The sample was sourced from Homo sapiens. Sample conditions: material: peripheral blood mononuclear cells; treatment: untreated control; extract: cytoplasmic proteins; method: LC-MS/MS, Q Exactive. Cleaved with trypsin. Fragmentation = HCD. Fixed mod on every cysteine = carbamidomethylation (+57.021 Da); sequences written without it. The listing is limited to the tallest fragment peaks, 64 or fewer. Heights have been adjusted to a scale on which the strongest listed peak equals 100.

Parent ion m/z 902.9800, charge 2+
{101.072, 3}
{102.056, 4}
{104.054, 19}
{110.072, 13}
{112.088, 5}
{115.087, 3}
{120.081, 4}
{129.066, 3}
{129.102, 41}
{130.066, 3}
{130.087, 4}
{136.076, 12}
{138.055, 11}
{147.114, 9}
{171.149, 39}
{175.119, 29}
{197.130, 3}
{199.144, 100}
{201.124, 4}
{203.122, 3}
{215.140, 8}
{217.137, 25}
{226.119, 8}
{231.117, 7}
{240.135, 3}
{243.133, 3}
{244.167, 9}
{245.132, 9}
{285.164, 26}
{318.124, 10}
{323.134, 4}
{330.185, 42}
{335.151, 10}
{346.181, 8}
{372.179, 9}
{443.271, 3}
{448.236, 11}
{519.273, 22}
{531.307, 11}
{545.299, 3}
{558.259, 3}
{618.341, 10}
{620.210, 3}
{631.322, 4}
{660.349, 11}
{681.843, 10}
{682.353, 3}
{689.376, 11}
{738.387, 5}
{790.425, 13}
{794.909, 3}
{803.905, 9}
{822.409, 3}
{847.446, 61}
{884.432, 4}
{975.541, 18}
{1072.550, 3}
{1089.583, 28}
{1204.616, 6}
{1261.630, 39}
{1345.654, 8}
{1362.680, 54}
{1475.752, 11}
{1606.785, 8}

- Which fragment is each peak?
  104.054 -> Imm-M, 112.088 -> Imm-R-17, 171.149 -> a2, 175.119 -> y1, 197.130 -> internal-IT-18, 199.144 -> b2, 203.122 -> internal-VM-28, 215.140 -> internal-IT, 217.137 -> internal-MI-28, 231.117 -> internal-VM, 245.132 -> internal-MI, 318.124 -> y2-17, 330.185 -> b3, 335.151 -> y2, 346.181 -> internal-MIT, 443.271 -> b4, 448.236 -> y3, 519.273 -> y4, 545.299 -> y10^2, 618.341 -> y5, 631.322 -> y12^2, 681.843 -> y13^2, 689.376 -> y6, 738.387 -> y14^2, 790.425 -> y7, 794.909 -> y15-18^2, 803.905 -> y15^2, 847.446 -> y8, 975.541 -> y9, 1072.550 -> y10-17, 1089.583 -> y10, 1204.616 -> y11, 1261.630 -> y12, 1345.654 -> y13-17, 1362.680 -> y13, 1475.752 -> y14

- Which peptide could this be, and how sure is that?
  - VVMITGDNKGTAVAICR (confidence 90%)

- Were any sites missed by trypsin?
  1; cleavage was missed after K9.